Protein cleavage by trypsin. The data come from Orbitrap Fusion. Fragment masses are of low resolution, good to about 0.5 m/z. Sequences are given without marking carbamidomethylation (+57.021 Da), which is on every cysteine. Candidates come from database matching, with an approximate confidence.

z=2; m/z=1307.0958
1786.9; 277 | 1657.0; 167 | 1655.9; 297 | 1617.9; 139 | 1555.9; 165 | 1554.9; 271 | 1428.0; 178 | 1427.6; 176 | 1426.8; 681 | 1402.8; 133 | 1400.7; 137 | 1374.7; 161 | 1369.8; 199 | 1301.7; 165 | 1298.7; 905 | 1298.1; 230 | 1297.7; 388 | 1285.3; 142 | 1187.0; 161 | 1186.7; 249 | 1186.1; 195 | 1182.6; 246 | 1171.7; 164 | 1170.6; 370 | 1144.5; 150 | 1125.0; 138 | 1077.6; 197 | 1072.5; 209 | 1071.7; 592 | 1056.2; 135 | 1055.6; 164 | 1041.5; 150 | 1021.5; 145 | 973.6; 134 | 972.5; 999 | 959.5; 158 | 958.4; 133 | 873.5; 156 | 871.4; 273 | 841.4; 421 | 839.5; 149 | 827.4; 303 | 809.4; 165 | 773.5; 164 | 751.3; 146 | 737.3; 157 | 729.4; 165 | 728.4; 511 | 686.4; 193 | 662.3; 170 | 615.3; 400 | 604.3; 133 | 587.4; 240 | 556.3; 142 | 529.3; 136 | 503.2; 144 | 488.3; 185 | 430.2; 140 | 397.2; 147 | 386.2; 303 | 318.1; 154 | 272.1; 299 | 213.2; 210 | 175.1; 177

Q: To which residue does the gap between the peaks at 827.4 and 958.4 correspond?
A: A gap of 131.0 fits methionine (M), residue mass 131.0.

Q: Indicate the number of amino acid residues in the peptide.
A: Residues: 25.

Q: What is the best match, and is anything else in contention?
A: YDMGSSGEMTQGAGAVVMLLNDNPR
Est. probability: 0.99

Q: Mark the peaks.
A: 175.1 [y1] | 272.1 [y2] | 386.2 [y3] | 615.3 [y5] | 728.4 [y6] | 841.4 [y7] | 972.5 [y8] | 1071.7 [y9] | 1170.6 [y10] | 1298.7 [y12] | 1369.8 [y13] | 1426.8 [y14] | 1554.9 [y15] | 1655.9 [y16] | 1786.9 [y17] | 827.4 [b8] | 958.4 [b9] | 1021.5 [y20-H2O++] | 809.4 [b8-H2O] | 1041.5 [b10-H2O] | 1297.7 [parent-H2O++] | 729.4 [y6 iso1] | 973.6 [y8 iso1] | 1072.5 [y9 iso1] | 1171.7 [y10 iso1] | 1427.6 [y14 iso1] | 1555.9 [y15 iso1] | 1657.0 [y16 iso1]

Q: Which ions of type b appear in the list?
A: b8 and b9.

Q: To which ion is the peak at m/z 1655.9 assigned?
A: That's y16 at m/z 1655.9, in other words the last 16 residues (TQGAGAVVMLLNDNPR), charge 1+.

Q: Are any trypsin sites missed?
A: No, none.

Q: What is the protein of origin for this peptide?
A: Hydroxymethylglutaryl-CoA synthase (Nmar_0828, A9A5L3), residues 153 to 177.